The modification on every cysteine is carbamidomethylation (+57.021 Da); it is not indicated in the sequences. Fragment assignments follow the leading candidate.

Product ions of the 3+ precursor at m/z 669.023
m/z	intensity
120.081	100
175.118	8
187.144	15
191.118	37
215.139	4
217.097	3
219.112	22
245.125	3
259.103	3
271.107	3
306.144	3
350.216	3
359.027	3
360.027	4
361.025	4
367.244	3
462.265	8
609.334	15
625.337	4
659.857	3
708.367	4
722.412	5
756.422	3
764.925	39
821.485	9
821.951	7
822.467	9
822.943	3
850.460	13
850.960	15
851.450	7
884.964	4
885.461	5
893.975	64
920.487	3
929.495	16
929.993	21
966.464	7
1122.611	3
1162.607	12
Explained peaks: 175.118 [y1], 462.265 [y4], 609.334 [y5], 722.412 [y6], 821.485 [y7], 1162.607 [y10], 659.857 [y11²⁺], 764.925 [y13²⁺], 821.951 [y14²⁺], 850.460 [y15²⁺], 893.975 [y16²⁺], 929.495 [y17²⁺], 219.112 [b2], 306.144 [b3], 245.125 [y2-NH3], 884.964 [y16-H2O²⁺], 885.461 [y16-NH3²⁺], 920.487 [y17-H2O²⁺], 191.118 [a2], 259.103 [int(SGN)], 367.244 [int(PLR)], 708.367 [int(PLRPED)], 120.081 [immonium F], 850.960 [y15²⁺ 13C], 929.993 [y17²⁺ 13C]
Best hit: FASGNPLRPEDVIFSLSR (confidence 99%)
Modifications: none
Monoisotopic mass: 2004.0429 Da
Matched intensity: 85%
Bonds covered: 12 of 17
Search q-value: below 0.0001

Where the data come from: Proteolysis was carried out with trypsin. Fragment spectra were generated by HCD and measured on Q Exactive.